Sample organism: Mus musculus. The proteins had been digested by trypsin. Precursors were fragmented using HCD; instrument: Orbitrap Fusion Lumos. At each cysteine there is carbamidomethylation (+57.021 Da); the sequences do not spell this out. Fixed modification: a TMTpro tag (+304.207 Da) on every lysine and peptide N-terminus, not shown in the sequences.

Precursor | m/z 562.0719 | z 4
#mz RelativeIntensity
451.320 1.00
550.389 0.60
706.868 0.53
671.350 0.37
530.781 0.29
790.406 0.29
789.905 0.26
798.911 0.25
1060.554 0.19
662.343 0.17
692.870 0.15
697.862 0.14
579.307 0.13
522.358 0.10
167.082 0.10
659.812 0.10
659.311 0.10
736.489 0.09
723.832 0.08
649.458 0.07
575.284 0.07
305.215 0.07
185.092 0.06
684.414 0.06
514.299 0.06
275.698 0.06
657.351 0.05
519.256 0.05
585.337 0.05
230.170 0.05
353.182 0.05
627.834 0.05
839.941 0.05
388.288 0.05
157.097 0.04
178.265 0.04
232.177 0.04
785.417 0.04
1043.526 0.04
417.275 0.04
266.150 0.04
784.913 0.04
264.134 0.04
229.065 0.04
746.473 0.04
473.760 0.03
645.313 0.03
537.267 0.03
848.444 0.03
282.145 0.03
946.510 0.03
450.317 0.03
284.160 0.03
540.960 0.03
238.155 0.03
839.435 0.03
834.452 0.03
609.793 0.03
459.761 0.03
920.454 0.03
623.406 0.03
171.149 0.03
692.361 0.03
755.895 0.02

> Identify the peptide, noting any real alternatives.
CREPVNPPSAPSVVK [high]

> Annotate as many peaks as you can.
int PS-CO at 157.097; int PS-H2O at 167.082; int PS at 185.092; int PPS-H2O at 264.134; int PSV-H2O at 266.150; y2^2+ at 275.698; int PPS at 282.145; int PSV at 284.160; cleaved tag at 305.215; int PPSA at 353.182; y5^2+ at 417.275; y1 at 451.320; b5^2+ at 473.760; b6^2+ at 530.781; int PPSAPS at 537.267; y2 at 550.389; b7^2+ at 579.307; b8^2+ at 627.834; y3 at 649.458; b9-H2O^2+ at 662.343; b9^2+ at 671.350; b10-H2O^2+ at 697.862; b10^2+ at 706.868; y4 at 736.489; b12-H2O^2+ at 789.905; b12-H2O^2+ iso1 at 790.406; b12^2+ at 798.911; b13-H2O^2+ at 839.435; b13-H2O^2+ iso1 at 839.941; b13^2+ at 848.444; b5 at 946.510; b6-NH3 at 1043.526; b6 at 1060.554

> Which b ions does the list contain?
b5, b6, b7, b8, b9, b10, b12 and b13.

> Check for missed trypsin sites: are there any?
The chain stayed uncut after R2, which makes 1.

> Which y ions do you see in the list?
y1, y2, y3, y4 and y5.

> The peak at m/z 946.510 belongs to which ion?
m/z 946.510 is identified as b5, representing the first 5 residues (CREPV), charge 1+.